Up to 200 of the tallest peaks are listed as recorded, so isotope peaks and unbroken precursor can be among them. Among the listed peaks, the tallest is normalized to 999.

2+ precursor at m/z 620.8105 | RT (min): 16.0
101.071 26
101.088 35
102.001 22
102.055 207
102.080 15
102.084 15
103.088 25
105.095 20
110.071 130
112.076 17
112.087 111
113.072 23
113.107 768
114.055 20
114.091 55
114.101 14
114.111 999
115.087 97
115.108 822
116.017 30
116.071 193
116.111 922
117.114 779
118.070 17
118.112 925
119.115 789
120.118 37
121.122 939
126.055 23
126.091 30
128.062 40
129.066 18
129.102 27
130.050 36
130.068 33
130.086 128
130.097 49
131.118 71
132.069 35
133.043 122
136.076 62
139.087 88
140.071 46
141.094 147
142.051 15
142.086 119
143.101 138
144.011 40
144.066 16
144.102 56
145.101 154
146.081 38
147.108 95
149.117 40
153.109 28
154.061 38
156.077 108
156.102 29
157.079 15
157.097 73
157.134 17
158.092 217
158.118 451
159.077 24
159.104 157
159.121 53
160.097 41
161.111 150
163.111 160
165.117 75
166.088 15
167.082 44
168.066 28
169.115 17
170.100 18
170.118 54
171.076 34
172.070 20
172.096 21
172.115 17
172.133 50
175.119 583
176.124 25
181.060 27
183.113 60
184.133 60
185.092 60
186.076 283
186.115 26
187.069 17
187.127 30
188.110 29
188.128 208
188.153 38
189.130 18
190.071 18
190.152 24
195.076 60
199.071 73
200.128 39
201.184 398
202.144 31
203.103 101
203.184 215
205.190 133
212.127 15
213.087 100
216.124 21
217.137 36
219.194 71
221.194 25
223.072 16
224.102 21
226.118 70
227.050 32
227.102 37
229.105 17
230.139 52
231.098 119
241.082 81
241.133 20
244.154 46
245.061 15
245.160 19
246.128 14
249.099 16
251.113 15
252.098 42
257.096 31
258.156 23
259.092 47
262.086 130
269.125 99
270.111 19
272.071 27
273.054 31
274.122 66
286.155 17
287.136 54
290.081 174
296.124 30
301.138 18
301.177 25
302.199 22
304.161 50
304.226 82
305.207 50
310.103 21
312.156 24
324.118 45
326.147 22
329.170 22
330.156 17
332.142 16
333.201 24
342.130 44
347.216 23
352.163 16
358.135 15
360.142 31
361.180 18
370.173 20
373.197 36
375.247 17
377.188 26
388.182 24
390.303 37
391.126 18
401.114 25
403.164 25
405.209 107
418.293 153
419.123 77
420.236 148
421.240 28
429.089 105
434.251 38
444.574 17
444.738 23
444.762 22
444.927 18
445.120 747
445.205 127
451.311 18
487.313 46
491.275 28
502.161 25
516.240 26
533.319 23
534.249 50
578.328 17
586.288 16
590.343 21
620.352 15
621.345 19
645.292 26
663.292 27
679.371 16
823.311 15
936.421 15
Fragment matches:
| m/z | ion |
|---|---|
| 175.119 | y1 +R |
| 304.161 | y2 +E |
| 405.209 | y3 +T |
| 534.249 | y4 +E |
| 663.292 | y5 +E |
| 823.311 | y6 +C(+57.02) |
| 418.293 | b1 +(+304.21)-L |
| 578.328 | b2 +C(+57.02) |
| 158.092 | y1-NH3 |
| 286.155 | y2-H2O |
| 287.136 | y2-NH3 |
| 388.182 | y3-NH3 |
| 516.240 | y4-H2O |
| 403.164 | y6-H2O++ |
| 390.303 | a1 |
| 679.371 | a3 |
| 102.055 | E immonium |
| 112.087 | R-NH3 immonium |
| 133.043 | C(cam) immonium |
| 305.207 | tag ion |
| 113.107 | reporter |
| 114.101 | reporter |
| 114.111 | reporter |
| 115.108 | reporter |
| 116.111 | reporter |
| 117.114 | reporter |
| 118.112 | reporter |
| 119.115 | reporter |
| 120.118 | reporter |
| 121.122 | reporter |
| 176.124 | y1 isotope |
Best candidate: (+304.21)-LC(+57.02)EETER
Match confidence: fairly high, 90%
Molecular formula: C43[13C]7H85N14[15N]O19S | Mass error: -0.6 ppm | Backbone bonds with an ion: 6 of 6 | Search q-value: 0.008 | From protein: Dynamin-3 (Dnm3, Q08877) | Protein positions: 452-458 | Neutral mass: 1239.606 Da

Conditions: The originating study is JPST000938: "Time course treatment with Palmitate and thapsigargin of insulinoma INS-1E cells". Taxonomy: Rattus rattus. Proteolysis: trypsin. Fragment spectra were generated by HCD and measured on LTQ Orbitrap Velos.